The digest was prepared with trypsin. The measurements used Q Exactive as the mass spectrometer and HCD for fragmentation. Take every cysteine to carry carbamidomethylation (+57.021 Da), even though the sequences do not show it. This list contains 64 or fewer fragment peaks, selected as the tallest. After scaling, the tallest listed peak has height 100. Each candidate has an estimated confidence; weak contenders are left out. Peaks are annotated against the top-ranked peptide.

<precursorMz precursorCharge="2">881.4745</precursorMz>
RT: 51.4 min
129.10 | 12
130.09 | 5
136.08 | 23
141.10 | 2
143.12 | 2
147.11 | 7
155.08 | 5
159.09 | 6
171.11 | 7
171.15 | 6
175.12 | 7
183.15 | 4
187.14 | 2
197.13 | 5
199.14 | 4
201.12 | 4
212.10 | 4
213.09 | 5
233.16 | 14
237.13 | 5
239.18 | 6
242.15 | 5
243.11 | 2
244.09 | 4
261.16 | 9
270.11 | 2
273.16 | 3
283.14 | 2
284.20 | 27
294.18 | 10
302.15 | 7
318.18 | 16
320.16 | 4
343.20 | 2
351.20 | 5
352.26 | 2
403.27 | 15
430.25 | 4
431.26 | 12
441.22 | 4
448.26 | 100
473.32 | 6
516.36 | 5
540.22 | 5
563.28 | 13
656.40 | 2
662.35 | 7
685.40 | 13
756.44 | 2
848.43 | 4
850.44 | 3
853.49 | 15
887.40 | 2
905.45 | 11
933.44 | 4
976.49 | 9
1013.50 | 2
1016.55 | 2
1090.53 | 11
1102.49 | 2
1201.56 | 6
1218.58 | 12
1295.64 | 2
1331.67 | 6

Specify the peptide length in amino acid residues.
Residue count: 16.

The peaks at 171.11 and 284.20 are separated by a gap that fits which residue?
Gap of 113.09 observed, consistent with residue mass 113.08 for leucine or isoleucine (L/I).

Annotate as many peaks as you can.
y1 at 147.11 | y2 at 294.18 | y3 at 351.20 | y4 at 448.26 | y5 at 563.28 | y6 at 662.35 | y7 at 848.43 | y8 at 905.45 | y9 at 976.49 | y10 at 1090.53 | y11 at 1218.58 | y12 at 1331.67 | b2 at 171.11 | b3 at 284.20 | b4 at 431.26 | y1-H2O at 129.10 | y1-NH3 at 130.09 | y4-H2O at 430.25 | y11-NH3 at 1201.56 | a2 at 143.12 | a4 at 403.27 | int(PG) at 155.08 | int(DP) at 213.09 | int(LF-CO) at 233.16 | int(IQ) at 242.15 | int(QN) at 243.11 | int(LF) at 261.16 | int(DPG) at 270.11 | int(PGF) at 302.15 | int(GLF) at 318.18 | W immonium at 159.09

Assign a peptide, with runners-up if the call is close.
LGLFIQNAGWVDPGFK (99%)

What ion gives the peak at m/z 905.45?
The peak at m/z 905.45 is assigned to y8, which represents the last 8 residues (GWVDPGFK), charge 1+.

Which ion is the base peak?
m/z 448.26 is labelled y4, which refers to the last 4 residues (PGFK), charge 1+.